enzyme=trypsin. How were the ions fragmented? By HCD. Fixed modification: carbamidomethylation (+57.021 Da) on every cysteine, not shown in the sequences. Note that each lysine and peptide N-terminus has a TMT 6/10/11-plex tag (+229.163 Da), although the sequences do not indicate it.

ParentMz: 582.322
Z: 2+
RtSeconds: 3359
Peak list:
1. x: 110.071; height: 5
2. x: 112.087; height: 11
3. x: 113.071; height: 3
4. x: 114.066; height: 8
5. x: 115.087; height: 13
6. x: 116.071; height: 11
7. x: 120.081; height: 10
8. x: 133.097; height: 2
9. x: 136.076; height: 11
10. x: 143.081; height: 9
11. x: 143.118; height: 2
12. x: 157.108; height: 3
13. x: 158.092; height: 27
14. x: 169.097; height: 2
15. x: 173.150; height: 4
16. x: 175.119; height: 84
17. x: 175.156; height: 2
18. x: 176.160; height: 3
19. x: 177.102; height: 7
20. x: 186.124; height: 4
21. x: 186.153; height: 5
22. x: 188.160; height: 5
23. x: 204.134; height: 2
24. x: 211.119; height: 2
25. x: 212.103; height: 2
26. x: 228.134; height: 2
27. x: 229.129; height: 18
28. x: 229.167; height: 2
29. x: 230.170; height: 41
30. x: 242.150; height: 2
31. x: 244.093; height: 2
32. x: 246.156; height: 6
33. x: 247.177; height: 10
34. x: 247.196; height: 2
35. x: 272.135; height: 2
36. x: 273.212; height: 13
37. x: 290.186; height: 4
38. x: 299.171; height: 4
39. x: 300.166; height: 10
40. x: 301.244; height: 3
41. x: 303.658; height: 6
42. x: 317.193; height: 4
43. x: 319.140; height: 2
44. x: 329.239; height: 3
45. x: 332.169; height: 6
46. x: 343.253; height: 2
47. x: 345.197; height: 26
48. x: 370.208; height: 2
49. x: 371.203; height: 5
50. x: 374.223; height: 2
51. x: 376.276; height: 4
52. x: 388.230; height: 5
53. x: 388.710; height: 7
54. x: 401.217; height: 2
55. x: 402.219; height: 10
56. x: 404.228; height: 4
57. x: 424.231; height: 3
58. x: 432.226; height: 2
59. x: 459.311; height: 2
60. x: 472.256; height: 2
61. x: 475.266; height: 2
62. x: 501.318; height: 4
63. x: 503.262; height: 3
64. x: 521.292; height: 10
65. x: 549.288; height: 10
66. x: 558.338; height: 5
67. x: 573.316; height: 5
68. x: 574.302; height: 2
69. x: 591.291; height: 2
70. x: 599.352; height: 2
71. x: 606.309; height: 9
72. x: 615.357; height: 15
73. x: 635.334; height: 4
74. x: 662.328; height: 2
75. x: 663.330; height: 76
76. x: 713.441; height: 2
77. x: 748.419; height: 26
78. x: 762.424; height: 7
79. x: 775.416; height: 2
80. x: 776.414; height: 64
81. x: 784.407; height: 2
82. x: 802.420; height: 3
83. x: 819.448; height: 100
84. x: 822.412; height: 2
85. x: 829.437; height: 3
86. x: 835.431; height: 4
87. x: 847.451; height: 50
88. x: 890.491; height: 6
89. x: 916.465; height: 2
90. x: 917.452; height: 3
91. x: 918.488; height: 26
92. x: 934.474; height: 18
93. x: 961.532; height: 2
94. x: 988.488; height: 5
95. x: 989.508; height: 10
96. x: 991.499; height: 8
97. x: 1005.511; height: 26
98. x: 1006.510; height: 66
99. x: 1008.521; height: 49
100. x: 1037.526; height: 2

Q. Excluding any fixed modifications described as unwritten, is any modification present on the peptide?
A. Negative.

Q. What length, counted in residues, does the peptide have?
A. It has 10 residues.

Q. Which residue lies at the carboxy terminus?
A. The residue is arginine (R).

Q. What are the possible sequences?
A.
1. DGFGGLAAAR (secure, 99%)

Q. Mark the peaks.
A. 175.119 [y1]; 246.156 [y2]; 317.193 [y3]; 388.230 [y4]; 501.318 [y5]; 558.338 [y6]; 615.357 [y7]; 762.424 [y8]; 819.448 [y9]; 345.197 [b1]; 402.219 [b2]; 549.288 [b3]; 606.309 [b4]; 663.330 [b5]; 776.414 [b6]; 847.451 [b7]; 918.488 [b8]; 157.108 [y1-H2O]; 158.092 [y1-NH3]; 229.129 [y2-NH3]; 300.166 [y3-NH3]; 371.203 [y4-NH3]; 802.420 [y9-NH3]; 829.437 [b7-H2O]; 374.223 [a2]; 521.292 [a3]; 635.334 [a5]; 748.419 [a6]; 890.491 [a8]; 573.316 [p-H2O^2+]; 115.087 [internal-AA-CO]; 143.081 [internal-AA]; 228.134 [internal-GGL]; 242.150 [internal-GLA]; 299.171 [internal-GGLA]; 319.140 [internal-GFGG]; 112.087 [immonium R-NH3]; 120.081 [immonium F]; 230.170 [whole tag]

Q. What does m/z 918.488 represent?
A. The peak at m/z 918.488 is assigned to b8, which represents the first 8 residues (DGFGGLAA), charge 1+.

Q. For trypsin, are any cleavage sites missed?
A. None were missed.

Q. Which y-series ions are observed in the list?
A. y1, y2, y3, y4, y5, y6, y7, y8 and y9.

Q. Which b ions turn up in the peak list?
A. b1, b2, b3, b4, b5, b6, b7 and b8.